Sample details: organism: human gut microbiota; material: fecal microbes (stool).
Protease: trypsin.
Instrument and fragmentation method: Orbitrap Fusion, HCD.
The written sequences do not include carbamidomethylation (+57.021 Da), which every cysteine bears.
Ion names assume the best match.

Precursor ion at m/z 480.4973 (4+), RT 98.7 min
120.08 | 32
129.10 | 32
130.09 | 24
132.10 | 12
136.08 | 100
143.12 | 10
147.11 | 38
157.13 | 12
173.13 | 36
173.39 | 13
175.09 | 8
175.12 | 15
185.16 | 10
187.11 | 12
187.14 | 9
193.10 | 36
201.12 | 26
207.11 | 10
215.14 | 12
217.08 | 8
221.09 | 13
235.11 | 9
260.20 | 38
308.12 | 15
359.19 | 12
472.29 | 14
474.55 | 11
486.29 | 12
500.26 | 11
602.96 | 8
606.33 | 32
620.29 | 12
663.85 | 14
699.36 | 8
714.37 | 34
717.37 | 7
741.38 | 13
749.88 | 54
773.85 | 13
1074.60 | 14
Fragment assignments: 147.11 (y1 +K), 260.20 (y2 +L), 486.29 (y4 +PE), 1074.60 (y9), 606.33 (y10²⁺ +H), 663.85 (y11²⁺ +D), 714.37 (y12²⁺ +T), 749.88 (y13²⁺ +A), 500.26 (y13³⁺), 201.12 (b2 +IS), 129.10 (y1-H2O), 130.09 (y1-NH3), 173.13 (a2), 193.10 (int. GY-CO), 207.11 (int. YA-CO), 217.08 (int. TD), 221.09 (int. GY), 235.11 (int. YA), 308.12 (int. SGY), 120.08 (imm. F), 136.08 (imm. Y)
Rank 1: ISGYATDHGFDRIPELK (prob. 0.99)
Calculated monoisotopic mass: 1917.9585 Da
Explained intensity: 74%
Bonds covered: 9 of 16
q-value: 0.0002
Observed mass: 1917.960 Da